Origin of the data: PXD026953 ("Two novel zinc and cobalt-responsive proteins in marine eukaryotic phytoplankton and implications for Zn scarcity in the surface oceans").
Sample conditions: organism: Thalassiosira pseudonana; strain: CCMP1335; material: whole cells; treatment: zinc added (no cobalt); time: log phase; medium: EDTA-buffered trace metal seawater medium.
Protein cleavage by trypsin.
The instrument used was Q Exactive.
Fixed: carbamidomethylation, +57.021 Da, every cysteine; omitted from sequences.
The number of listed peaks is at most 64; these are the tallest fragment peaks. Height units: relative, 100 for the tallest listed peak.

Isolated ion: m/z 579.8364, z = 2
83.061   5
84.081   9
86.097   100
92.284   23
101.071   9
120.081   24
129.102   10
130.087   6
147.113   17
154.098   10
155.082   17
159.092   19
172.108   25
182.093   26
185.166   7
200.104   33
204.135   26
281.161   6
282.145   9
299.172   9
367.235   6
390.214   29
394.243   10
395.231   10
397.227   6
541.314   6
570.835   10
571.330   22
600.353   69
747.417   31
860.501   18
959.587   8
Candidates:
#1 QAVLFPLWGK (confidence 0.99)
Modifications: none
Matched intensity: 89%
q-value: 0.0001
From protein: Solute-binding protein family 5 domain-containing protein (THAPSDRAFT_bd938, B8LEL7)
Residues: 162-171
Neutral mass: 1157.658 Da
Annotated peaks: imm. K-NH3 84.081 | imm. L/I 86.097 | a1 101.071 | imm. F 120.081 | y1-H2O 129.102 | y1-NH3 130.087 | y1 147.113 | imm. W 159.092 | a2 172.108 | b2-H2O 182.093 | b2 200.104 | y2 204.135 | b3-H2O 281.161 | b3-NH3 282.145 | b3 299.172 | y3 390.214 | b4-H2O 394.243 | b4-NH3 395.231 | internal PLW 397.227 | b5-H2O 541.314 | precursor-H2O++ 570.835 | precursor-NH3++ 571.330 | y5 600.353 | y6 747.417 | y7 860.501 | y8 959.587